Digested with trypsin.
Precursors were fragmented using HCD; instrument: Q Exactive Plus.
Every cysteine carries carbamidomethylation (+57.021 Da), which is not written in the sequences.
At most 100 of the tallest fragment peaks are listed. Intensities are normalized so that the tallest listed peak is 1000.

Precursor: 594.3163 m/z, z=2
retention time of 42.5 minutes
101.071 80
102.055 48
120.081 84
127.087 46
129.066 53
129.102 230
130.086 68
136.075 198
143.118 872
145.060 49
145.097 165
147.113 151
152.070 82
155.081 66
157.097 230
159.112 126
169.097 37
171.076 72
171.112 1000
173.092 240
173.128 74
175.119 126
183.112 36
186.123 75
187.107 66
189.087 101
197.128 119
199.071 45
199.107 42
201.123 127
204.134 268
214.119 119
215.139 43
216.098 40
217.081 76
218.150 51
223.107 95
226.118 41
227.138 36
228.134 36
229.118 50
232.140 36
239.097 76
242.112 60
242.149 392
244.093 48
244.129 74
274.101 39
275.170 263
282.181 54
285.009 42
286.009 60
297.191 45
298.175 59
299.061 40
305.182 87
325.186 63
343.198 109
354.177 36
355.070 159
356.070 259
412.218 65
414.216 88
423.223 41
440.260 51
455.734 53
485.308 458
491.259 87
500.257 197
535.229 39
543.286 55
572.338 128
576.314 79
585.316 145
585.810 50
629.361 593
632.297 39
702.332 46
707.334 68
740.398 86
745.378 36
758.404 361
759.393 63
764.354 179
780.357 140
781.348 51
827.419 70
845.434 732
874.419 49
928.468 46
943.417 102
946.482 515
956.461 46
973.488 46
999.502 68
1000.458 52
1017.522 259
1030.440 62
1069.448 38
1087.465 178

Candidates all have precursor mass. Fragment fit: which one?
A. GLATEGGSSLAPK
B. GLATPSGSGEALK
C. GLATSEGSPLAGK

Option C, GLATSEGSPLAGK. b and y ions that find a matching peak: 8 for A, 8 for B and 14 for C.

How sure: 0.99
Assigned peaks: int AG-CO 101.071, imm. E 102.055, int AG 129.066, y(1)-H2O 129.102, y(1)-NH3 130.086, a(2) 143.118, int GS 145.060, int AT-CO 145.097, y(1) 147.113, int AT-H2O 155.081, int TS-H2O 171.076, b(2) 171.112, int AT 173.092, y(2)-H2O 186.123, y(2)-NH3 187.107, int TS 189.087, int SE-H2O 199.071, y(2) 204.134, int SE 217.081, int GSP 242.112, b(3) 242.149, int SEG 274.101, y(3) 275.170, int PLA 282.181, int SPL 298.175, b(4)-H2O 325.186, b(4) 343.198, b(5)-H2O 412.218, y(9)-H2O 2+ 414.216, y(9) 2+ 423.223, y(5) 485.308, y(11)-H2O 2+ 500.257, y(6) 572.338, p-H2O 2+ 585.316, y(7) 629.361, y(8)-H2O 740.398, y(8) 758.404, y(9)-H2O 827.419, y(9) 845.434, y(10)-H2O 928.468, y(10) 946.482, y(11)-H2O 999.502, y(11) 1017.522